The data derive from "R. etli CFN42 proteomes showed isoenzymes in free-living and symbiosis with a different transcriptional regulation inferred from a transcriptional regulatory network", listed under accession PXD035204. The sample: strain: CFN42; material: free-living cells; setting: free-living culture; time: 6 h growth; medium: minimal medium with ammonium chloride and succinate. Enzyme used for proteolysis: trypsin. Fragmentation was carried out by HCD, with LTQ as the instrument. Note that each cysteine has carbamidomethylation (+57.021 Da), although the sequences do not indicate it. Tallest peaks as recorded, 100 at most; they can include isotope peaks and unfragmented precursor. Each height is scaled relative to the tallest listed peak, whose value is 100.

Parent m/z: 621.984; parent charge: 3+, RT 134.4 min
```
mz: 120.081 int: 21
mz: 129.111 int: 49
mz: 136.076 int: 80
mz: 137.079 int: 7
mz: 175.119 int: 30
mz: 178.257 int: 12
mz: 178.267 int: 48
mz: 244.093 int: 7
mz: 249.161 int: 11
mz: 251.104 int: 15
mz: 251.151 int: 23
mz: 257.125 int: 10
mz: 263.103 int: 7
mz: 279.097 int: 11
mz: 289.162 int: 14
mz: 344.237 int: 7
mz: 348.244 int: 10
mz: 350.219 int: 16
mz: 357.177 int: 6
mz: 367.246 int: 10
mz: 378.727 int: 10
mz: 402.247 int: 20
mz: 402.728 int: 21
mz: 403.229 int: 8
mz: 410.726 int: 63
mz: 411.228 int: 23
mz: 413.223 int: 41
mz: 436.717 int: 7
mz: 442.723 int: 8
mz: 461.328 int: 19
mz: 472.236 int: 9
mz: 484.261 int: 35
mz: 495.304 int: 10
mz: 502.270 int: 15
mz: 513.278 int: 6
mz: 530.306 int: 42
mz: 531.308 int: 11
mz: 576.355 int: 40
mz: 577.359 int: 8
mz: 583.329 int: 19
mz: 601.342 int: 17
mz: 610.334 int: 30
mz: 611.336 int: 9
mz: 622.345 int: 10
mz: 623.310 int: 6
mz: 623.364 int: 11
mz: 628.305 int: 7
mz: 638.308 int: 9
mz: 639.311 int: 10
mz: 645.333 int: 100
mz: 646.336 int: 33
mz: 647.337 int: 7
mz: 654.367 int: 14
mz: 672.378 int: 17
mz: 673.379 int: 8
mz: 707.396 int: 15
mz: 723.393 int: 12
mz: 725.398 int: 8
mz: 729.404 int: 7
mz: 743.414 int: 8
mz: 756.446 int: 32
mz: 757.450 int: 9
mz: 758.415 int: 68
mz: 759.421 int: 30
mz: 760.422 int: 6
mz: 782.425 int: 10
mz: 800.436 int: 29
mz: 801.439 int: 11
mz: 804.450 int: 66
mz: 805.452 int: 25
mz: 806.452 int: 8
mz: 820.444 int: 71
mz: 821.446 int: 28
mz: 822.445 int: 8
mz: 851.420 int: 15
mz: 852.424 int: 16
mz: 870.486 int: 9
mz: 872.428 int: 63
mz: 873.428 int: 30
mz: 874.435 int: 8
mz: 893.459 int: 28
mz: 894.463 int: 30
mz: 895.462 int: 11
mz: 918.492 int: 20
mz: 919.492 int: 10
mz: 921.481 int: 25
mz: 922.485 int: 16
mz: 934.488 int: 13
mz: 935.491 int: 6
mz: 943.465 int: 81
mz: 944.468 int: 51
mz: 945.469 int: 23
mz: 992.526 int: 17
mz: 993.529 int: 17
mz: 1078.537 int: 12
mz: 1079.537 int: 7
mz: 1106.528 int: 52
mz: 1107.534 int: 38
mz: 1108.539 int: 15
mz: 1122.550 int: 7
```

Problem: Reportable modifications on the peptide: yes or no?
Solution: Modifications to report: none.

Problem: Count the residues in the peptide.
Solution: Number of residues: 15.

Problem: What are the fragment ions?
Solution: 175.119 y1 +R, 289.162 y2 +N, 402.247 y3 +L, 530.306 y4 +Q, 645.333 y5 +D, 758.415 y6 +L, 921.481 y7 +Y, 992.526 y8 +A, 367.246 b3 +RPI, 495.304 b4 +Q, 610.334 b5 +D, 872.428 b7 +FD, 436.717 b7++, 943.465 b8 +A, 472.236 b8++, 1106.528 b9 +Y, 513.278 y4-NH3, 628.305 y5-NH3, 350.219 b3-NH3, 1078.537 a9, 357.177 int IQD, 120.081 imm(F), 136.076 imm(Y), 137.079 imm(Y) isotope, 531.308 y4 isotope, 611.336 b5 isotope, 646.336 y5 isotope, 647.337 y5 2nd isotope, 759.421 y6 isotope, 760.422 y6 2nd isotope, 873.428 b7 isotope, 874.435 b7 2nd isotope, 922.485 y7 isotope, 944.468 b8 isotope, 945.469 b8 2nd isotope, 993.529 y8 isotope, 1079.537 a9 isotope, 1107.534 b9 isotope, 1108.539 b9 2nd isotope

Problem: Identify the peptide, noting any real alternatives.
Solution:
  RPIQDFDAYLDQLNR [99%]

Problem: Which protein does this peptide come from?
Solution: Malate dehydrogenase (Oxaloacetate decarboxylating) (NADP+) protein (dme, Q2K7Q1), residues 420 to 434.

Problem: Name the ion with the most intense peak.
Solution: At m/z 645.333: y5, corresponding to the last 5 residues (DQLNR), charge 1+.

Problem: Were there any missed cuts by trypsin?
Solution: Count: 0.